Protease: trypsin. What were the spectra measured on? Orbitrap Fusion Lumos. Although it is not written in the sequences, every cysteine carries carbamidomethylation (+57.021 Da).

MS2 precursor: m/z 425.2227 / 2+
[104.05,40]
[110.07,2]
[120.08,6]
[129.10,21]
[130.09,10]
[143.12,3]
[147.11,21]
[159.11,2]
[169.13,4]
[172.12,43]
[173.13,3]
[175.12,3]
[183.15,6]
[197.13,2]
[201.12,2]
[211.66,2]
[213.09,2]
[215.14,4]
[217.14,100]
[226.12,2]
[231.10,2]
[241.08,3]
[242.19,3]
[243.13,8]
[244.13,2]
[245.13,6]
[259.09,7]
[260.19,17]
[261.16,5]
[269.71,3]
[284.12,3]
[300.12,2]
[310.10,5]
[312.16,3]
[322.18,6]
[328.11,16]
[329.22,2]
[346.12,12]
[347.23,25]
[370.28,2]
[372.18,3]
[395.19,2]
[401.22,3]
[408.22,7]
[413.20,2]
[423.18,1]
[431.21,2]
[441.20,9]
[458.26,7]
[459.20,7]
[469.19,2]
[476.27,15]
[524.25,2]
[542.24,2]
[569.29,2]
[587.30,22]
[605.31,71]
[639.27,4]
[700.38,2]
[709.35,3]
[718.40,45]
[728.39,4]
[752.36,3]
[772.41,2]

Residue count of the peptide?
Its length is 7 residues.

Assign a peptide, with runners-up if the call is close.
MIEESLK
Conf.: confident, 99%
Not ruled out: none

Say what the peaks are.
a2+ = 217.14, y5+ = 605.31, y6+ = 718.40, imm. M = 104.05, y3+ = 347.23, y5-H2O+ = 587.30, y1+ = 147.11, y1-H2O+ = 129.10, y2+ = 260.19, EES-H2O internal = 328.11, y4+ = 476.27, EES internal = 346.12, y1-NH3+ = 130.09, IE internal = 243.13, IEES internal = 459.20, y4-H2O+ = 458.26, EE internal = 259.09, b2+ = 245.13, IE-CO internal = 215.14, EE-H2O internal = 241.08, IEE internal = 372.18, SL-CO internal = 173.13, y2-H2O+ = 242.19, SL internal = 201.12, y6-H2O+ = 700.38, y3-H2O+ = 329.22, EE-CO internal = 231.10

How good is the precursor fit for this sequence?
We calculate m/z 425.2230, so the error is -0.6 ppm.

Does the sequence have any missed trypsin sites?
Zero.

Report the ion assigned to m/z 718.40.
Assignment for m/z 718.40: y6+, i.e. the last 6 residues (IEESLK), charge 1+.

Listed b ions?
b2.